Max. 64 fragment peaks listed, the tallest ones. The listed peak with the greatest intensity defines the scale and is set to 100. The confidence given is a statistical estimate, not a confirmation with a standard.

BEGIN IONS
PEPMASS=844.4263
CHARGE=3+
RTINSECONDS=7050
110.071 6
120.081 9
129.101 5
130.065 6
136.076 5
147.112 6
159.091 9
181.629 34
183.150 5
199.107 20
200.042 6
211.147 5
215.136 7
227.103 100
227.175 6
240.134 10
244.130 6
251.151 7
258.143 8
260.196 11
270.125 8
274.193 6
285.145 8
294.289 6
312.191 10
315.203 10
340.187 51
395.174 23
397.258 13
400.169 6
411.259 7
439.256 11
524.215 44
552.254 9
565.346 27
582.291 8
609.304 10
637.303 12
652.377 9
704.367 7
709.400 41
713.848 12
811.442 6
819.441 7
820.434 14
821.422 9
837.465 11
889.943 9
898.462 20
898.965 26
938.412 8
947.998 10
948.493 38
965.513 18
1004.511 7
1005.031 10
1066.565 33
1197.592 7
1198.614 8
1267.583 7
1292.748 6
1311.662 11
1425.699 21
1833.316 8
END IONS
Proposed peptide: [Gln->pyro-Glu]-QWPELVGSLLNNMTQQGSPAHLK
Estimated confidence: 0.99
Modified residues: cyclisation to pyroglutamate on the N-terminus | Chemical formula: C112H175N31O34S | Precursor error: -2.7 ppm | Intensity explained: 74% | Bonds covered: 16 of 22 | Measured neutral mass: 2530.257 Da
Ion assignments: PE internal (227.103); PEL internal (340.187); b4+ (524.215); y7+ (709.400); y9-NH3+ (948.493); y10+ (1066.565); y5+ (565.346); y17++ M+1 (898.965); b3+ (395.174); y13+ (1425.699); y17++ (898.462); PE-CO internal (199.107); y9+ (965.513); y8-NH3+ (820.434); y3+ (397.258); b5+ (637.303); PELV internal (439.256); y12+ (1311.662); y8+ (837.465); y2+ (260.196); y18++ (947.998); a5+ (609.304); GSL-H2O internal (240.134); y6+ (652.377); y17-NH3++ (889.943); imm W (159.091); GSL internal (258.143); a2+ (270.125); HL internal (251.151); y11+ (1197.592); y8-H2O+ (819.441); VGS internal (244.130); y1+ (147.112); LL internal (227.175); imm H (110.071); y1-H2O+ (129.101)

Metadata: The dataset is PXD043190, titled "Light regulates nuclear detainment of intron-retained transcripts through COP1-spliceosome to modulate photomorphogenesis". Derived from Arabidopsis thaliana. Conditions of this sample: genotype: DCS3 overexpression (HA tag); treatment: immunoprecipitation bait DCS3 (HA tag). Protein digestion was performed with trypsin. Which instrument and fragmentation? Orbitrap Fusion and HCD.